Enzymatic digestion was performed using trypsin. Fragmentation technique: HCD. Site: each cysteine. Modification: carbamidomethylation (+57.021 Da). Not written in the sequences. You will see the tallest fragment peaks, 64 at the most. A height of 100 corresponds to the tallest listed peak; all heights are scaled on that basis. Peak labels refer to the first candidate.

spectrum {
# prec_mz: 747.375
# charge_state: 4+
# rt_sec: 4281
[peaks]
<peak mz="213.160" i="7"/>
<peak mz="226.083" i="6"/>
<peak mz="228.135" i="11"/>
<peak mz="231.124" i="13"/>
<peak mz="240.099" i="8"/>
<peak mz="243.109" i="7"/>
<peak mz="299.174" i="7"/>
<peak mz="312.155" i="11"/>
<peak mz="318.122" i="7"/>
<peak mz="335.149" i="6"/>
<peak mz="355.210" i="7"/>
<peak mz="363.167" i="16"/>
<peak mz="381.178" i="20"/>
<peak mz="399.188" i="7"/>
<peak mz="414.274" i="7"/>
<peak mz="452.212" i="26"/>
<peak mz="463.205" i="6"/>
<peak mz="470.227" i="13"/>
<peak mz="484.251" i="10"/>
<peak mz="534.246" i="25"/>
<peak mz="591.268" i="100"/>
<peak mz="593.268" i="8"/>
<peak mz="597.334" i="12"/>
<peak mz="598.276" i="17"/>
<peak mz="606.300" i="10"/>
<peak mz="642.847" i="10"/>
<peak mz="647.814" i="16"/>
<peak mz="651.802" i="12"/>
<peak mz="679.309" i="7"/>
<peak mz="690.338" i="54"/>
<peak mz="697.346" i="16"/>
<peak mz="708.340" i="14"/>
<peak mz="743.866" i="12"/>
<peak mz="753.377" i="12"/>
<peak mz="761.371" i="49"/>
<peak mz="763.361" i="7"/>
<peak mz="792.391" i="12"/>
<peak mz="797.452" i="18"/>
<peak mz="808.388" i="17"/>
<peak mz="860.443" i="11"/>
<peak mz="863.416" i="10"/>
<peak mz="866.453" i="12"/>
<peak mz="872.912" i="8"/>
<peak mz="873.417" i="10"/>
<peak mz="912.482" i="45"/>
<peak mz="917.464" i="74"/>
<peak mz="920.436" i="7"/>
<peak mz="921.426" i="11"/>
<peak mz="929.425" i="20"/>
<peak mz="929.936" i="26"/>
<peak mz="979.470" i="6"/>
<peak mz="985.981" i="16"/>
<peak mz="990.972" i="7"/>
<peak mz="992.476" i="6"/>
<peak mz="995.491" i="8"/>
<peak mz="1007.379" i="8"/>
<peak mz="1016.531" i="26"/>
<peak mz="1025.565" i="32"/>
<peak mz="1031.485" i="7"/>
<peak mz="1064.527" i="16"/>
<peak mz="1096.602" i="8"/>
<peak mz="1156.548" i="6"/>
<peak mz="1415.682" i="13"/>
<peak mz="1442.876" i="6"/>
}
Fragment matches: 335.149 [y(2)], 463.205 [y(3)], 534.246 [y(4)], 591.268 [y(5)], 690.338 [y(6)], 761.371 [y(7)], 860.443 [y(8)], 917.464 [y(9)], 1016.531 [y(10)], 606.300 [b(5)], 753.377 [b(6)], 866.453 [b(7)], 995.491 [b(8)], 651.802 [b(10) 2+], 1415.682 [b(11)], 708.340 [b(11) 2+], 743.866 [b(12) 2+], 808.388 [b(13) 2+], 929.425 [b(15) 2+], 985.981 [b(16) 2+], 318.122 [y(2)-NH3], 863.416 [b(14)-H2O 2+], 920.436 [b(15)-H2O 2+], 213.160 [int. LV], 228.135 [int. NL], 243.109 [int. QN], 299.174 [int. AVGA]
Interpretation: KHPDQFIECFIAEQNLVGVAVGAQCR, near certain, 99%
Monoisotopic mass: 2985.4589 Da
Backbone bonds with an ion: 18 of 25
Precursor neutral mass: 2985.471 Da
Residues whose order the peaks leave open: K1-Q5, C9-F10, Q14-N15, C25-R26